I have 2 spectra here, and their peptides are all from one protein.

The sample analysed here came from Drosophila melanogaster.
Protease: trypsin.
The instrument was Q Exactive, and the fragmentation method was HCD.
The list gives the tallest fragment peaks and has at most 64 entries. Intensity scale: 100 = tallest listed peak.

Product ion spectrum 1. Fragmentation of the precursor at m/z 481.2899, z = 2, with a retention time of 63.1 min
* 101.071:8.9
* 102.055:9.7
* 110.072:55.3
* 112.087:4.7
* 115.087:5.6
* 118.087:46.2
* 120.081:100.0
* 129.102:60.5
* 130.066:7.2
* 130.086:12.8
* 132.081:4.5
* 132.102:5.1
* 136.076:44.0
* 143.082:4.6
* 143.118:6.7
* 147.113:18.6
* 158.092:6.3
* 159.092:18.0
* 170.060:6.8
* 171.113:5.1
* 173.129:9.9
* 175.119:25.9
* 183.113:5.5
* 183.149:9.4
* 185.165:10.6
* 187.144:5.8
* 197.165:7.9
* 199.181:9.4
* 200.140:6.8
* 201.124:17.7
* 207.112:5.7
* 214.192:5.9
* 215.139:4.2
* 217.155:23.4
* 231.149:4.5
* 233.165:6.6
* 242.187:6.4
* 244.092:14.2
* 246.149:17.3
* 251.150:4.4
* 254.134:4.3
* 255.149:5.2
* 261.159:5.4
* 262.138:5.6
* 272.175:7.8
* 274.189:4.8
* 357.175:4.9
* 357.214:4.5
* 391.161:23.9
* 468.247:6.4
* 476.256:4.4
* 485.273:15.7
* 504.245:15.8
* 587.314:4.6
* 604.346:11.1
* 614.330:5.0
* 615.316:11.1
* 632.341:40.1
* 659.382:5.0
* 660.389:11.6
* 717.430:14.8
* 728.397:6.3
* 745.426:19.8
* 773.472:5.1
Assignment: KIDQFLVV (secure)
Labelled peaks:
101.07  imm Q
118.09  y1
120.08  imm F
214.19  a2
217.16  y2
242.19  b2
357.18  internal IDQ
357.21  b3
391.16  internal DQF
468.25  b4-NH3
485.27  b4
504.25  internal IDQF
604.35  a5
614.33  b5-H2O
615.32  b5-NH3
632.34  b5
717.43  a6
728.40  b6-NH3
745.43  b6

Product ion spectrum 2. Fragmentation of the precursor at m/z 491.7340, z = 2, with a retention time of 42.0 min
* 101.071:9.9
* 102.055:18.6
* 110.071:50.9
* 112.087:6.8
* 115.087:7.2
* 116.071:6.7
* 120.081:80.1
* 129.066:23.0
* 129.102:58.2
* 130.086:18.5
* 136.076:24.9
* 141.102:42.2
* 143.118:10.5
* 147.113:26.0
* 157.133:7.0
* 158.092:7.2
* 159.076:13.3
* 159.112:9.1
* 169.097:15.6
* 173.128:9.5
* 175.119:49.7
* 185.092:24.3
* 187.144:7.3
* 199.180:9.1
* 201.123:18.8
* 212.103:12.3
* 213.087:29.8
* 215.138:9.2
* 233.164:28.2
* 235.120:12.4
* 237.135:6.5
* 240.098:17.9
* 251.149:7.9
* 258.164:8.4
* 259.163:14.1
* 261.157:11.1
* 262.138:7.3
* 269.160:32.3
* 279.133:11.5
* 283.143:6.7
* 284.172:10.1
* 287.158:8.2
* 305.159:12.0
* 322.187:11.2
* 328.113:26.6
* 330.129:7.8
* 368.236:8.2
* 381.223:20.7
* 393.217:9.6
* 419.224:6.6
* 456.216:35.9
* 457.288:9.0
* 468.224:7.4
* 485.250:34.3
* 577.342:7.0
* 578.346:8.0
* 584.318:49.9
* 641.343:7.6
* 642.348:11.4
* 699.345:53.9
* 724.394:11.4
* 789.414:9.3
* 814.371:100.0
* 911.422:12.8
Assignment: APDDVYFR (secure)
Labelled peaks:
112.09  imm R-NH3
120.08  imm F
136.08  imm Y
141.10  a2
158.09  y1-NH3
169.10  b2
175.12  y1
185.09  internal PD-CO
213.09  internal PD
305.16  y2-NH3
322.19  y2
328.11  internal PDD
330.13  internal DDV
456.22  y7²⁺
468.22  y3-NH3
485.25  y3
584.32  y4
699.35  y5
814.37  y6
911.42  y7

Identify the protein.
Metastasis-associated protein MTA3 (MTA1-like, A0A0B4KG70).

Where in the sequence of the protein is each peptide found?
KIDQFLVV (274-281), APDDVYFR (823-830).

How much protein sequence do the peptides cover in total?
2%, that is 16 of 922 residues.